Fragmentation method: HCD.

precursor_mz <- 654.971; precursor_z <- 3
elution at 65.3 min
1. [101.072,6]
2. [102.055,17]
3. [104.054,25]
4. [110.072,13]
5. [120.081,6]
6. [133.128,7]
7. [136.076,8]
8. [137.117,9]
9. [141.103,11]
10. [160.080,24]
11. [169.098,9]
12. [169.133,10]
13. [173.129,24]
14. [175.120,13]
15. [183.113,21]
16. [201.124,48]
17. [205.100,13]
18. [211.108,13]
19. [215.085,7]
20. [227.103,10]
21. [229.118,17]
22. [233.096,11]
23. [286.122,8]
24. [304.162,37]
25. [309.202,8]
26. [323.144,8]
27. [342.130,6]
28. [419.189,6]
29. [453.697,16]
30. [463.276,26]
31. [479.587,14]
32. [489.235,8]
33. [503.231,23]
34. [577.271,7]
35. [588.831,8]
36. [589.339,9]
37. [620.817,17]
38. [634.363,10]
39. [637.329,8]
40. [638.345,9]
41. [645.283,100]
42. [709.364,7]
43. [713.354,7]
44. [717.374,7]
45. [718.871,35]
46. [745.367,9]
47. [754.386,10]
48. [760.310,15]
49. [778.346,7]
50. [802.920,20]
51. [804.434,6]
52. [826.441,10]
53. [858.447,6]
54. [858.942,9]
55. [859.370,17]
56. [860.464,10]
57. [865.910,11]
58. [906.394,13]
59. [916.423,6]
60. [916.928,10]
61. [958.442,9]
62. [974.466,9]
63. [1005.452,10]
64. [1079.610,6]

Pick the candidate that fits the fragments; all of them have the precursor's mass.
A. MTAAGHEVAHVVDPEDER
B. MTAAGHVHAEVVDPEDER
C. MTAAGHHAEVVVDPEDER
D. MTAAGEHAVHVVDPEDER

The answer is C.

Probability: 99%
Ion assignments:
102.055  imm(E)
104.054  imm(M)
110.072  imm(H)
175.120  y1
205.100  a2
215.085  b2-H2O
233.096  b2
286.122  b3-H2O
304.162  y2
323.144  y5++
342.130  int(DPE)
419.189  y3
453.697  b9++
503.231  b10++
645.283  y5
760.310  y6
859.370  y7
865.910  y16++
906.394  b9
916.423  y17++
916.928  y17++ iso1
958.442  y8
1005.452  b10